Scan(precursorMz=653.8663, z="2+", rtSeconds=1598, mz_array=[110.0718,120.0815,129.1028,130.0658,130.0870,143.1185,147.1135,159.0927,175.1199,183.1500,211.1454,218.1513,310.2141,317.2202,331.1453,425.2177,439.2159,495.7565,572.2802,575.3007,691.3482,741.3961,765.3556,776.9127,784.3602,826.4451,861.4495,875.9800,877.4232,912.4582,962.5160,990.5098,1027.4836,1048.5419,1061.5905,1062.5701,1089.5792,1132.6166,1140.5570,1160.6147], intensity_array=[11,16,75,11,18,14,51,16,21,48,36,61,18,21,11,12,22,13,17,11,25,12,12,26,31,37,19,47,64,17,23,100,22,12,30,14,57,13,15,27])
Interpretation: LREEYWLVAK
Assignment confidence: 0.99
Lower-ranked matches: n/a
PTMs: none | Formula: C62H95N15O16 | Monoisotopic mass: 1305.7081 Da | Precursor mass error: +7.6 ppm | Backbone bonds with an ion: 5 of 9 | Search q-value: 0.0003 | Measured neutral mass: 1305.718 Da | Order not fixed by the main ion series: L1-Y5
Matched peaks:
129.10  y(1)-H2O
130.09  y(1)-NH3
147.11  y(1)
159.09  imm. W
218.15  y(2)
317.22  y(3)
439.22  b(6)(2+)
495.76  b(7)(2+)
691.35  b(5)
877.42  b(6)
962.52  a(7)
990.51  b(7)
1061.59  a(8)
1089.58  b(8)
1132.62  a(9)
1160.61  b(9)

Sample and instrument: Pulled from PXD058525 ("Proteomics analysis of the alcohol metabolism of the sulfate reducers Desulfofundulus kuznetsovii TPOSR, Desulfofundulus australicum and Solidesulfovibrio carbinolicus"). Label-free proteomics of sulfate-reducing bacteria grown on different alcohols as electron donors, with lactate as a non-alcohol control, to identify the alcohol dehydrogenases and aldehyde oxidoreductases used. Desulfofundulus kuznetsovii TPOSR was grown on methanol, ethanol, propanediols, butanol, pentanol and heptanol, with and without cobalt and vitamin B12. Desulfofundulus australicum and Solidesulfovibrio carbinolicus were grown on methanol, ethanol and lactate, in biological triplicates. Digested with trypsin. Instrument used: Orbitrap Exploris 480. Fragmentation used: HCD.